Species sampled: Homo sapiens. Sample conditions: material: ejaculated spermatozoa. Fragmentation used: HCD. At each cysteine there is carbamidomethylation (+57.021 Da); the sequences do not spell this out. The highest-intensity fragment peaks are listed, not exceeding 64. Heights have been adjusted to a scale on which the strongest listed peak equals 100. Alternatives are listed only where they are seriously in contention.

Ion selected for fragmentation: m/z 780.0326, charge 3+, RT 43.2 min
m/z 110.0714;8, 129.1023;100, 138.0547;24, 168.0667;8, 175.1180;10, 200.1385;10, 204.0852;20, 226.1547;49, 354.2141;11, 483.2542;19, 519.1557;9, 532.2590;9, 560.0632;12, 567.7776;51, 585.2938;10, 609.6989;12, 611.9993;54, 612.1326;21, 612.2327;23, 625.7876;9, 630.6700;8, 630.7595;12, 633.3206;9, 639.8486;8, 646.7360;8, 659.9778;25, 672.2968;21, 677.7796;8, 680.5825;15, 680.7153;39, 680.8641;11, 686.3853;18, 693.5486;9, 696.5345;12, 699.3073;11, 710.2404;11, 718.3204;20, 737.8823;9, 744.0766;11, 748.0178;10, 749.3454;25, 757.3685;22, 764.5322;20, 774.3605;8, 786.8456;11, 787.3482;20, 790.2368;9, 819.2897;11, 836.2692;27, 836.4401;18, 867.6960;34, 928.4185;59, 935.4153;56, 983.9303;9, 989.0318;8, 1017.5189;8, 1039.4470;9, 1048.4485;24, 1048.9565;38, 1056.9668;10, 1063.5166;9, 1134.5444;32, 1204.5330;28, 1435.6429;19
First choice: PKQEPWHGEN[Deamidated]AKGESGQSTNR
Posterior probability: 99%
Mods: deamidation on N10; Precursor error: +1.1 ppm; Observed mass: 2337.076 Da; Residues the ladder does not order: P1-K2, P5-W6, G8-N10, G13-E14, S15-N20
Interpreted peaks: 110.07 = imm. H; 175.12 = y1+; 226.15 = b2+; 354.21 = b3+; 483.25 = b4+; 532.26 = y10++; 567.78 = y11++; 718.32 = y14++; 749.35 = y7+; 774.36 = precursor-NH3+++; 786.85 = y15++; 787.35 = y15++ isotope; 928.42 = y17++; 935.42 = y9+; 983.93 = y18-H2O++; 1048.45 = y19-NH3++; 1048.96 = y19-NH3++ isotope; 1056.97 = y19++; 1063.52 = y10+; 1134.54 = y11+; 1204.53 = b10+; 1435.64 = y14+